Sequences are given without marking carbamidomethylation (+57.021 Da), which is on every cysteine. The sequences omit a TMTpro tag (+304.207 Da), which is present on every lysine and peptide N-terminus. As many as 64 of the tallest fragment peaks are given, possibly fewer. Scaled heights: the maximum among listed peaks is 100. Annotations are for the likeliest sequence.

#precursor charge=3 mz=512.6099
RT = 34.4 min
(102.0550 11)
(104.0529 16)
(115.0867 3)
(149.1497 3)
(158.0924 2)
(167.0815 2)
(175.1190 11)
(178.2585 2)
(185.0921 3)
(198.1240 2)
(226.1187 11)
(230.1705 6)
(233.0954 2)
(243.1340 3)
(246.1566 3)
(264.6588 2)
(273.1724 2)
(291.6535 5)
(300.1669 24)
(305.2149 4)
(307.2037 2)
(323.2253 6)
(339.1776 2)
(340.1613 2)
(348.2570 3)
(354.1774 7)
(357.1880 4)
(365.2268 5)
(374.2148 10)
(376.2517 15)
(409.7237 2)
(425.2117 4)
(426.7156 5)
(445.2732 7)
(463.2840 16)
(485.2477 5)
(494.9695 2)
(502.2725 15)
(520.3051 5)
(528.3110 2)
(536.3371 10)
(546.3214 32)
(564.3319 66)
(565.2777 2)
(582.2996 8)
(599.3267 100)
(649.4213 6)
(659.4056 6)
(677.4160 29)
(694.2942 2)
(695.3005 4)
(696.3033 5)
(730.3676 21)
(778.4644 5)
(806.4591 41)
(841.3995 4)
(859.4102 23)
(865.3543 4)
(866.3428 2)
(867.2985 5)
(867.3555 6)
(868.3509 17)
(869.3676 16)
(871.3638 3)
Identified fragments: 599.3267 (y(5)); 564.3319 (b(3)); 806.4591 (b(5)); 546.3214 (b(3)-H2O); 677.4160 (b(4)); 300.1669 (y(5) 2+); 859.4102 (y(7)); 730.3676 (y(6)); 104.0529 (immonium M); 463.2840 (b(2)); 376.2517 (b(1)); 502.2725 (y(4)); 226.1187 (PQ internal); 102.0550 (immonium E); 175.1190 (y(1)); 374.2148 (y(3)); 536.3371 (a(3)); 582.2996 (y(5)-NH3); 354.1774 (PQQ internal); 445.2732 (b(2)-H2O); 649.4213 (a(4)); 659.4056 (b(4)-H2O); 778.4644 (a(5)); 291.6535 (y(5)-NH3 2+); 485.2477 (y(4)-NH3); 305.2149 (tag ion); 425.2117 (PQQA internal); 841.3995 (y(7)-H2O); 357.1880 (y(3)-NH3); 246.1566 (y(2)); 348.2570 (a(1)); 243.1340 (IE internal); 158.0924 (y(1)-NH3); 198.1240 (PQ-CO internal)
Match: ASTIEMPQQAR, confident
Chemical formula: C58[13C]7H111N17[15N]2O21S | Matched intensity: 80% | Protein: Phospholamban (Pln, P61014) | Position in protein: 15-25 | Protein's organism: Mus musculus | Measured neutral mass: 1534.808 Da | Residues whose order the peaks leave open: none

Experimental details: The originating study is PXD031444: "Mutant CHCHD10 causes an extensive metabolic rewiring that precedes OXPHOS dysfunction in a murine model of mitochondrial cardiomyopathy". organism=Mus musculus. The sample: material: heart. Digestion protease: trypsin. Spectra were acquired by HCD fragmentation; the instrument was Orbitrap Fusion Lumos.